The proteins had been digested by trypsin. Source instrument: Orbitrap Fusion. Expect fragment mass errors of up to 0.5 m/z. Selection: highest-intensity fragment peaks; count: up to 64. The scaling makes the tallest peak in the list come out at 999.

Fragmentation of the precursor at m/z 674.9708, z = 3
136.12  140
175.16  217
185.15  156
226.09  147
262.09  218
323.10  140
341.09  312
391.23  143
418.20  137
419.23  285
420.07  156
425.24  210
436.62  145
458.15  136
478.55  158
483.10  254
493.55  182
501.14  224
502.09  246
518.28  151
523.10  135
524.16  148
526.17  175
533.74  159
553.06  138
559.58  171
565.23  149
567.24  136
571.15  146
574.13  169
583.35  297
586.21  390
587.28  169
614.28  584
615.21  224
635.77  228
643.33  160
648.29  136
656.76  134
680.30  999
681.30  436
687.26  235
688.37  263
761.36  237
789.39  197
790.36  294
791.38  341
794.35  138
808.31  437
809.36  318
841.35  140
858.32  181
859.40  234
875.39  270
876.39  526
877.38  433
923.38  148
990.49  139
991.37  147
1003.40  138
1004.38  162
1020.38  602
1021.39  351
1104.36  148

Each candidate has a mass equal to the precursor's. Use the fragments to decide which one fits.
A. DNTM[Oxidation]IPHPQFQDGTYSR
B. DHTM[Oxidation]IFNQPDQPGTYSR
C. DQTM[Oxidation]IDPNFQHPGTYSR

Answer: B
Matching the b and y ions to the spectrum gives 7 for A, 16 for B and 7 for C.

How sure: 99%
Assigned peaks:
175.16	y1
262.09	y2
425.24	y3
526.17	y4
583.35	y5
680.30	y6
808.31	y7
923.38	y8
1020.38	y9
501.14	b4
614.28	b5
761.36	b6
875.39	b7
1003.40	b8
565.23	y5-H2O
790.36	y7-H2O
858.32	b7-NH3
136.12	imm Y
615.21	b5 M+1
681.30	y6 M+1
1021.39	y9 M+1